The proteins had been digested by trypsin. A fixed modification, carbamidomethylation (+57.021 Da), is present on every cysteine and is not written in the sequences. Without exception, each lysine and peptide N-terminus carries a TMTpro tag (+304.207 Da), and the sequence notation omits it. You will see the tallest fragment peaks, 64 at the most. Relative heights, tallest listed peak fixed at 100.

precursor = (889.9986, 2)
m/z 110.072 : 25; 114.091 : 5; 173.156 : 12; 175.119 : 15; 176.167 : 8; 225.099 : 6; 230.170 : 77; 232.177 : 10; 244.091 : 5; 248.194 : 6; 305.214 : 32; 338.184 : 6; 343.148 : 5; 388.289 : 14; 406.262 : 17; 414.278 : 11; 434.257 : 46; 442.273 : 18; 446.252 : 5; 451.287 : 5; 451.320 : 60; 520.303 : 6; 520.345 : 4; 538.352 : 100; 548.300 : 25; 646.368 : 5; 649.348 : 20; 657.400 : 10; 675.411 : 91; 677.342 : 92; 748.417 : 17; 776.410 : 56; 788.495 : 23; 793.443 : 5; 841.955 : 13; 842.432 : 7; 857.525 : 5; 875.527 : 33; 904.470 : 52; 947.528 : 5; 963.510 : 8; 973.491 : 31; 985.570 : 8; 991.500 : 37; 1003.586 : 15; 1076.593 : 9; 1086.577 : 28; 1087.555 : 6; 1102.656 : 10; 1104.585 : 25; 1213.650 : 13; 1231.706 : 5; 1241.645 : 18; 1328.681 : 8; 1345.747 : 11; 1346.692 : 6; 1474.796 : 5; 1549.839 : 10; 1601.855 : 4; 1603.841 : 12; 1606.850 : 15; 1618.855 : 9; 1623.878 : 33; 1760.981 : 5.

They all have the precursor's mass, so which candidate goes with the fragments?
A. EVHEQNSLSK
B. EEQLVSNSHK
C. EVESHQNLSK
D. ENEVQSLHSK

Which one? D, ENEVQSLHSK.

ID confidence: very high
Marked peaks: 110.072 = imm(H) | 225.099 = HS internal | 244.091 = NE internal | 305.214 = intact tag | 338.184 = SLH internal | 406.262 = a1 | 434.257 = b1 | 451.320 = y1 | 520.303 = a2 | 520.345 = y2-H2O | 538.352 = y2 | 548.300 = b2 | 649.348 = a3 | 657.400 = y3-H2O | 675.411 = y3 | 677.342 = b3 | 748.417 = a4 | 776.410 = b4 | 788.495 = y4 | 857.525 = y5-H2O | 875.527 = y5 | 904.470 = b5 | 963.510 = a6 | 973.491 = b6-H2O | 985.570 = y6-H2O | 991.500 = b6 | 1003.586 = y6 | 1076.593 = a7 | 1086.577 = b7-H2O | 1087.555 = b7-NH3 | 1102.656 = y7 | 1104.585 = b7 | 1213.650 = a8 | 1231.706 = y8 | 1241.645 = b8 | 1328.681 = b9 | 1345.747 = y9